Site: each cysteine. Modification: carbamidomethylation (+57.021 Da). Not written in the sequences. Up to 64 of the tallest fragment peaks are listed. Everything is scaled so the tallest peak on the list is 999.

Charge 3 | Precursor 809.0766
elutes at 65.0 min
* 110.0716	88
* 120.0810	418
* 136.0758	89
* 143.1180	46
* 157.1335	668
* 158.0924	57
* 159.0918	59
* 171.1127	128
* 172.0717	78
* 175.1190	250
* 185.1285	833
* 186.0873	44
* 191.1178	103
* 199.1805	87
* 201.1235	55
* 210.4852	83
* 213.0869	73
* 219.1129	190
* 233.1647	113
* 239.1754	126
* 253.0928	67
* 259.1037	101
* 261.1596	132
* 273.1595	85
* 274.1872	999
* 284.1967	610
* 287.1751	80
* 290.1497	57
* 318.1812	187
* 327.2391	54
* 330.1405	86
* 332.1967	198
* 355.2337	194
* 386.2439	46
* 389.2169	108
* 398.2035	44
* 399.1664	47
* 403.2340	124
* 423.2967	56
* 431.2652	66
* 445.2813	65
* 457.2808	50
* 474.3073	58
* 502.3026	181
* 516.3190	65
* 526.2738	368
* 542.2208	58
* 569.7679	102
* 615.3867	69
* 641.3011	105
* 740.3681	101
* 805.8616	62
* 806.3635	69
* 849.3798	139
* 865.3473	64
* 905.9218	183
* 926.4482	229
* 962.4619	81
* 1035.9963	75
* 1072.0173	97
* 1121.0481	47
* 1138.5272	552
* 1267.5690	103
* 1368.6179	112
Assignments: y1 at 175.1190 | y2 at 274.1872 | y3 at 389.2169 | y4 at 526.2738 | y5 at 641.3011 | y6 at 740.3681 | y7 at 926.4482 | y9 at 1138.5272 | y9^2 at 569.7679 | y10 at 1267.5690 | y11 at 1368.6179 | y14^2 at 805.8616 | y15^2 at 849.3798 | y16^2 at 905.9218 | y17^2 at 962.4619 | y18^2 at 1035.9963 | y20^2 at 1121.0481 | b2 at 185.1285 | b3 at 284.1967 | b4 at 355.2337 | b5 at 502.3026 | b6 at 615.3867 | y1-NH3 at 158.0924 | a2 at 157.1335 | a4 at 327.2391 | a5 at 474.3073 | int. VA-CO at 143.1180 | int. VA at 171.1127 | int. GN at 172.0717 | int. NA at 186.0873 | int. AF-CO at 191.1178 | int. LS at 201.1235 | int. PD at 213.0869 | int. AF at 219.1129 | int. FL-CO at 233.1647 | int. DH at 253.0928 | int. SGN at 259.1037 | int. FL at 261.1596 | int. VAF at 318.1812 | int. SGNA at 330.1405 | int. AFL at 332.1967 | int. PDW at 399.1664 | int. IVAF at 431.2652 | int. AFLL at 445.2813 | immonium H at 110.0716 | immonium F at 120.0810 | immonium W at 159.0918 | y14^2+i at 806.3635
Candidate: AIVAFLLSGNATEPDWVDHDVR, probability 0.99
Modifications: none; Calculated monoisotopic mass: 2424.2074 Da; Precursor mass error: +0.2 ppm; Intensity explained: 88%; Protein match: DNA-binding transcriptional repressor RacR (racR, P76062); Location: 106-127; Measured neutral mass: 2424.208 Da; Order taken from the database: A1-I2, G9-A11, P14-D15

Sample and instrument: Organism: Escherichia coli. The study develops a neural network (xiRT) to predict chromatographic retention times of crosslinked peptides and uses them to rescore crosslink identifications. Data come from a DSS-crosslinked E. coli lysate separated by SEC, SCX, hSAX and reversed-phase chromatography, and from a crosslinked Fanconi anaemia monoubiquitin ligase complex separated by SCX and reversed phase. Experimental condition: strain: K-12 BW25113; material: cell lysate (soluble high molecular weight proteome); treatment: crosslinked with disuccinimidyl suberate; extract: SEC fractions pooled, SCX and hSAX fractionation; fraction: SCX 18, hSAX 10. Protease: trypsin. Measured on Q Exactive.